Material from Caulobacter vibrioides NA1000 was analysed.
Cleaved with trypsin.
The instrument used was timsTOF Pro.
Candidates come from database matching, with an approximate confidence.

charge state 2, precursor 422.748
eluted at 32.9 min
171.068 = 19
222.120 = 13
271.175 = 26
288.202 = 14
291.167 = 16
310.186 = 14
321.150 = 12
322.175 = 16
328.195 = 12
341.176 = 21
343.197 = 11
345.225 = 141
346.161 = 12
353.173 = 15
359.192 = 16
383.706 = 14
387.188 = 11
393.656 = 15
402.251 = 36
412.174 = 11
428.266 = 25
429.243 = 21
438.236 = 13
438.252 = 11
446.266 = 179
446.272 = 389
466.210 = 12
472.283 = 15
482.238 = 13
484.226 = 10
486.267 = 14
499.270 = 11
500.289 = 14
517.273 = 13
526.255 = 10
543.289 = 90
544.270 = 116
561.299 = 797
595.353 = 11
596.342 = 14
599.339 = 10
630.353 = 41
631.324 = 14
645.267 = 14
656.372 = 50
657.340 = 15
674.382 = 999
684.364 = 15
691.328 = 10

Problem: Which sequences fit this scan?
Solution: GILDTGLR
Posterior probability: 99%
Other contenders: n/a

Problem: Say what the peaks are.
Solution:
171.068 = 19 unassigned
222.120 = 13 unassigned
271.175 = 26 y2-NH3
288.202 = 14 y2
291.167 = 16 unassigned
310.186 = 14 unassigned
321.150 = 12 unassigned
322.175 = 16 unassigned
328.195 = 12 y3-NH3
341.176 = 21 unassigned
343.197 = 11 unassigned
345.225 = 141 y3
346.161 = 12 unassigned
353.173 = 15 unassigned
359.192 = 16 unassigned
383.706 = 14 unassigned
387.188 = 11 int(LDTG)
393.656 = 15 unassigned
402.251 = 36 unassigned
412.174 = 11 unassigned
428.266 = 25 y4-H2O
429.243 = 21 y4-NH3
438.236 = 13 unassigned
438.252 = 11 unassigned
446.266 = 179 unassigned
446.272 = 389 y4
466.210 = 12 unassigned
472.283 = 15 unassigned
482.238 = 13 unassigned
484.226 = 10 unassigned
486.267 = 14 unassigned
499.270 = 11 unassigned
500.289 = 14 unassigned
517.273 = 13 unassigned
526.255 = 10 unassigned
543.289 = 90 y5-H2O
544.270 = 116 y5-NH3
561.299 = 797 y5
595.353 = 11 unassigned
596.342 = 14 unassigned
599.339 = 10 unassigned
630.353 = 41 unassigned
631.324 = 14 unassigned
645.267 = 14 unassigned
656.372 = 50 y6-H2O
657.340 = 15 unassigned
674.382 = 999 y6
684.364 = 15 unassigned
691.328 = 10 unassigned

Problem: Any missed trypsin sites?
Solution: None present.

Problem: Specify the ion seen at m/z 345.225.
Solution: m/z 345.225 is y3: the last 3 residues (GLR), charge 1+.

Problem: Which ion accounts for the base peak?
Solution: m/z 674.382 is assigned as y6, that is, the last 6 residues (LDTGLR), charge 1+.

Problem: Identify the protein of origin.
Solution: Polyribonucleotide nucleotidyltransferase (pnp, B8GWZ0), residues 310 to 317.